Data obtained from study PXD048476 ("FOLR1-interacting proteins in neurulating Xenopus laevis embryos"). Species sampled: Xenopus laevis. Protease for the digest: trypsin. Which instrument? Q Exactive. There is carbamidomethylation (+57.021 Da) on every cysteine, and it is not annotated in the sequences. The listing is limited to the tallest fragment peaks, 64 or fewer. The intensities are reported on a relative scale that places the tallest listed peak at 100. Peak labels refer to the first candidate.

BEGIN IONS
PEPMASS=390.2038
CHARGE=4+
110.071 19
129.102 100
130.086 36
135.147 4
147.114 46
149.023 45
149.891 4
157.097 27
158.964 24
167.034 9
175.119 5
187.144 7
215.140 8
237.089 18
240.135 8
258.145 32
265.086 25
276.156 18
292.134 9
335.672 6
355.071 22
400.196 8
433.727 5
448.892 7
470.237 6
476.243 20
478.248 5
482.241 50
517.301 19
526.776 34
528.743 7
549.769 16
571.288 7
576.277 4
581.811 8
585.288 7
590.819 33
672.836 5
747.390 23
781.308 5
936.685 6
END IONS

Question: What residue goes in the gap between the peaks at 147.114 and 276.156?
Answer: The step is 129.042; glutamate (E) has residue mass 129.043 and matches it.

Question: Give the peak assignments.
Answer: y1 at 147.114, y2 at 276.156, y5 at 517.301, y7 at 747.390, y9^2 at 478.248, y10^2 at 526.776, y11^2 at 590.819, y13^3 at 482.241, b2 at 215.140, b10^2 at 549.769, b11^2 at 585.288, y1-18 at 129.102, y1-17 at 130.086, y2-18 at 258.145, y8-18^2 at 433.727, y11-18^2 at 581.811, b11-18^2 at 576.277, a2 at 187.144, internal TM[Dioxidation] at 265.086, internal M[Dioxidation]K at 292.134, imm(H) at 110.071

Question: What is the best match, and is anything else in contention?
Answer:
1. LTM[Dioxidation]KPAHTEGAIEK | 90%

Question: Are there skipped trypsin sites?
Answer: No missed cleavages.

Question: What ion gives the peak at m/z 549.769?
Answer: mz=549.769; ion=b10^2; description=the first 10 residues (LTMKPAHTEG), charge 2+